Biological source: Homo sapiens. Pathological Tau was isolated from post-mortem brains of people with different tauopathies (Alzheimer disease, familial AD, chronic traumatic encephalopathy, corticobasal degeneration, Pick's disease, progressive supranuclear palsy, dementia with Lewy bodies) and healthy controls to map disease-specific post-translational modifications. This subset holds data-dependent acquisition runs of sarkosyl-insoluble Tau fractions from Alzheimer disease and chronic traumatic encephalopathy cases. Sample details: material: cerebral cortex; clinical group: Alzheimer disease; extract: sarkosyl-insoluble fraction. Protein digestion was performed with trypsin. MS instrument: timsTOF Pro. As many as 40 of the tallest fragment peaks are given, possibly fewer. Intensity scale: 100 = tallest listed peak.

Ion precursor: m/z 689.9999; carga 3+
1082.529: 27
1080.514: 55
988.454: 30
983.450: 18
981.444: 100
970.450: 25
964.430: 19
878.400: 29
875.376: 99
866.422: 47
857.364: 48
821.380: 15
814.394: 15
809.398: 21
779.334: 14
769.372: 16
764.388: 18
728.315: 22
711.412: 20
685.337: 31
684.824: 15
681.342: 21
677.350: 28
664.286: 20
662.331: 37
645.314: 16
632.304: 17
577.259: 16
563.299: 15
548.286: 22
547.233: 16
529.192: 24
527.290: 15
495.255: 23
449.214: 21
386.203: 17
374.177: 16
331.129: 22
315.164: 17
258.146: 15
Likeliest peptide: QTVTGGDSEIVDGFNVC(+71.04)QK [confident]
Modifications: propionamide on C17 | Intensity explained: 56% | Backbone bonds with an ion: 9 of 18 | Source protein: Gamma-butyrobetaine dioxygenase (BBOX1, O75936) | Location: 222-240 | Organism: Homo sapiens | Measured neutral mass: 2066.978 Da
Peak assignments:
1082.529: 27 none
1080.514: 55 y(9)
988.454: 30 b(10)
983.450: 18 none
981.444: 100 y(8)
970.450: 25 y(18)^2+
964.430: 19 y(8)-NH3
878.400: 29 none
875.376: 99 b(9)
866.422: 47 y(7)
857.364: 48 b(9)-H2O
821.380: 15 none
814.394: 15 none
809.398: 21 y(6)
779.334: 14 none
769.372: 16 none
764.388: 18 none
728.315: 22 b(8)-H2O
711.412: 20 none
685.337: 31 none
684.824: 15 none
681.342: 21 none
677.350: 28 none
664.286: 20 none
662.331: 37 y(5)
645.314: 16 y(5)-NH3
632.304: 17 none
577.259: 16 none
563.299: 15 none
548.286: 22 y(4)
547.233: 16 none
529.192: 24 none
527.290: 15 none
495.255: 23 none
449.214: 21 y(3)
386.203: 17 none
374.177: 16 none
331.129: 22 none
315.164: 17 int. VTGG
258.146: 15 y(2)-NH3